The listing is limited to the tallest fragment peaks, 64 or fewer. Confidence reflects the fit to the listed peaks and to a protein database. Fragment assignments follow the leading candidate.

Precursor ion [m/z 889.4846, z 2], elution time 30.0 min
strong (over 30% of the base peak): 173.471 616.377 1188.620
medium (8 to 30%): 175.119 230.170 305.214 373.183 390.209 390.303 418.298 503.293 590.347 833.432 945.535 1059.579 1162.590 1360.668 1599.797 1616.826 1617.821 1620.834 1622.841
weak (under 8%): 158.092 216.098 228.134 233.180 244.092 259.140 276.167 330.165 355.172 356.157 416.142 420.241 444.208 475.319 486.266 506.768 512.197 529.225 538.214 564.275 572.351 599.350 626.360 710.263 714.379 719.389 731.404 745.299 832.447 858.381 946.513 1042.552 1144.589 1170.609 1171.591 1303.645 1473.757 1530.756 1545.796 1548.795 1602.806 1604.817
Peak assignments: {"y1": 175.119, "y2": 276.167, "y3": 390.209, "y4": 503.293, "y5": 616.377, "y6": 731.404, "y7": 832.447, "y8": 945.535, "y9": 1059.579, "y10": 1188.620, "y11": 1303.645, "y12": 1360.668, "b1": 418.298, "b2": 475.319, "b3": 590.347, "b4": 719.389, "b5": 833.432, "b6": 946.513, "b8": 1162.590, "y1-NH3": 158.092, "y2-NH3": 259.140, "y3-NH3": 373.183, "y4-NH3": 486.266, "y5-NH3": 599.350, "y6-NH3": 714.379, "y9-NH3": 1042.552, "y10-H2O": 1170.609, "y10-NH3": 1171.591, "a1": 390.303, "int. NT": 216.098, "int. NL": 228.134, "int. EN": 244.092, "int. LTD": 330.165, "int. GDEN": 416.142, "int. NLTD": 444.208, "tag ion": 305.214}
Match: (itraq8)-IGDENLTDIINTR, 0.99
Modifications: an iTRAQ 8-plex tag on the N-terminus
Molecular formula: C68[13C]7H128N21[15N]O27
Calculated mass: 1776.9524 Da
Error: +1.2 ppm
Cleavages seen: 12 of 12
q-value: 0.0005
From protein: Glycerol-3-phosphate dehydrogenase [NAD(+)] 2, mitochondrial (GPD2, P41911)
Position in protein: 126-138
Taxon: Saccharomyces cerevisiae

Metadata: The sample was taken from Saccharomyces cerevisiae. Yeast digests labelled with TMTpro following the SL-TMT protocol; analysed on Orbitrap Fusion/Fusion Lumos by real-time search SPS-MS3 or high-resolution MS2. Digestion protease: trypsin. Frag. method: HCD.